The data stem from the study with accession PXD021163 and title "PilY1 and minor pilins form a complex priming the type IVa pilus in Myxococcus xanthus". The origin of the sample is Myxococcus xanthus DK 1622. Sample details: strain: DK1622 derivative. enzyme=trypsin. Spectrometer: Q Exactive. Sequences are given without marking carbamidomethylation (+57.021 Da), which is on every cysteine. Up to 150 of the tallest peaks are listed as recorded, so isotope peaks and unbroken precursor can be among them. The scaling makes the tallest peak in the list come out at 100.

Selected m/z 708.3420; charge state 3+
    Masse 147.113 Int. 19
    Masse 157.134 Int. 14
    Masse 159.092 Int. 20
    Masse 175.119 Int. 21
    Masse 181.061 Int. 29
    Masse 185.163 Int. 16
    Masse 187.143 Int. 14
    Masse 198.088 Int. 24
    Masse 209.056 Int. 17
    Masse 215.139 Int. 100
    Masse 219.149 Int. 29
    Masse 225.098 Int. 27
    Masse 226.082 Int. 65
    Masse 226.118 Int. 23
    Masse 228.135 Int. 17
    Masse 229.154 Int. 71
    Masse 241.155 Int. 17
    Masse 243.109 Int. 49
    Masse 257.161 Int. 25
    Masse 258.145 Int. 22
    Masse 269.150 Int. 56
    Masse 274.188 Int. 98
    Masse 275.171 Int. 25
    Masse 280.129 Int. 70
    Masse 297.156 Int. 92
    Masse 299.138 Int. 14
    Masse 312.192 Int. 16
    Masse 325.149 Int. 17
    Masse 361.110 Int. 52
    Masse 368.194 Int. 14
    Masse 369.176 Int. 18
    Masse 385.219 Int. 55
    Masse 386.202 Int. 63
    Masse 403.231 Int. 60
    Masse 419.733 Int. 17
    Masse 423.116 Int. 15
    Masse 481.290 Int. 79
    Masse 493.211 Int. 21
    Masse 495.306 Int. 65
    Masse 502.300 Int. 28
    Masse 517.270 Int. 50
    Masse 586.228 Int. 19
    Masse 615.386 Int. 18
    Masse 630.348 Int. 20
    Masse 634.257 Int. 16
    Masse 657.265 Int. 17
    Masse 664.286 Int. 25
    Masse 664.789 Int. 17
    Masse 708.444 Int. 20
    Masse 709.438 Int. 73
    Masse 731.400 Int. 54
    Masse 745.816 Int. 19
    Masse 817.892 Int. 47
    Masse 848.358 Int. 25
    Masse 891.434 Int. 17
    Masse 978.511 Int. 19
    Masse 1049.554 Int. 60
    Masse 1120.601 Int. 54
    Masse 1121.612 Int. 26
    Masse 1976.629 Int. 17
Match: QNVFDDFHAAAEYLVQQK
Estimated confidence: 99%
Competing matches: none close
Modifications: none | Molecular formula: C96H139N25O30 | Matched intensity: 38% | Bond coverage: 11 of 17 | Taxon: Myxococcus xanthus
Assignments: 147.11 = y1 | 225.10 = b2-H2O | 226.08 = b2-NH3 | 243.11 = b2 | 257.16 = y2-H2O | 258.15 = y2-NH3 | 275.17 = y2 | 325.15 = b3-NH3 | 385.22 = y3-H2O | 386.20 = y3-NH3 | 403.23 = y3 | 493.21 = b8-H2O++ | 502.30 = y4 | 615.39 = y5 | 664.29 = b12-H2O++ | 664.79 = b12-H2O++ isotope | 745.82 = b13-H2O++ | 817.89 = y14++ | 848.36 = b7-H2O | 891.43 = y15++ | 978.51 = y8 | 1049.55 = y9 | 1120.60 = y10 | 1121.61 = y10 isotope